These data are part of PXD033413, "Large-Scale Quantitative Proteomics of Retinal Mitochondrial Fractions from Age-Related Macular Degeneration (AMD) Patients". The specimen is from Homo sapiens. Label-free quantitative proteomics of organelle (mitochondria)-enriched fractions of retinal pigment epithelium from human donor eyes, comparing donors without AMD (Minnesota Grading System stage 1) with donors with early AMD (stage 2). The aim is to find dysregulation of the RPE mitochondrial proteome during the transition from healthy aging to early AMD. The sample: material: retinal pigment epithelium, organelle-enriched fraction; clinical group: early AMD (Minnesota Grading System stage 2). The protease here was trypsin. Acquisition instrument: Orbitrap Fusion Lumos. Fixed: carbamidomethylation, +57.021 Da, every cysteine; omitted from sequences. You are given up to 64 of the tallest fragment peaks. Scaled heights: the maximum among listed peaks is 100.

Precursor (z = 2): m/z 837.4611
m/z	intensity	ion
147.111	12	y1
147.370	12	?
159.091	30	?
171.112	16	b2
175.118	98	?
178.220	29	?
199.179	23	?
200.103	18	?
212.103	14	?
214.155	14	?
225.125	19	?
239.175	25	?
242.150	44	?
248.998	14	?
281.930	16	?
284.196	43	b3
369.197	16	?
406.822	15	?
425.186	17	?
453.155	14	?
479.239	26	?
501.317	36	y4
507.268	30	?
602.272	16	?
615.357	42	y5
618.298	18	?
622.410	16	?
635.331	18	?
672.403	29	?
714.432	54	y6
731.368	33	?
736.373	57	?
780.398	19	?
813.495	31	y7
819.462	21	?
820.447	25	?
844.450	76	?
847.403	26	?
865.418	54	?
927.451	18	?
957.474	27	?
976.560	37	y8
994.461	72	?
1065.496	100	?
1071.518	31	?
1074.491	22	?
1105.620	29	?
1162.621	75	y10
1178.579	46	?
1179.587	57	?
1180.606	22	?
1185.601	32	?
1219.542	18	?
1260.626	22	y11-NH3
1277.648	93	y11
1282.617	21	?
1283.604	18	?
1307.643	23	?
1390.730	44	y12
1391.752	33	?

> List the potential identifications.
IGIIDGEYVVNPTRK [0.99]

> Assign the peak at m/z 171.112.
The annotation at m/z 171.112 is b2, which stands for the first 2 residues (IG), charge 1+.